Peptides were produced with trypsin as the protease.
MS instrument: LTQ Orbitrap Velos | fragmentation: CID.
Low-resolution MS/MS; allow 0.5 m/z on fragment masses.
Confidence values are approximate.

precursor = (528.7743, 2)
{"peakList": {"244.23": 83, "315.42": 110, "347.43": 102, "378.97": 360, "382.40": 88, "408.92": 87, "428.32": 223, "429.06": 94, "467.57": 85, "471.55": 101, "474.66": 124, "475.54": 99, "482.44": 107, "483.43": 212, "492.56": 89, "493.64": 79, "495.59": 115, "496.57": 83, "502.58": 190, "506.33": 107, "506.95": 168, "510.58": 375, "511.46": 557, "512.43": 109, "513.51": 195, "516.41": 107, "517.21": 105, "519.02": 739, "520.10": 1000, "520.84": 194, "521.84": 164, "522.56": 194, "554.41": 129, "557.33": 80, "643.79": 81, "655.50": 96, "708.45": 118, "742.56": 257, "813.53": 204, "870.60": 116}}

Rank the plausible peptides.
WGASTATTQK[+6.0201]
Estimated confidence: 99%

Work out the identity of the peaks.
244.23 -> b2, 382.40 -> y3, 483.43 -> y4, 520.10 -> precursor-H2O^2, 554.41 -> y5, 557.33 -> b6-NH3, 655.50 -> y6, 742.56 -> y7, 813.53 -> y8, 870.60 -> y9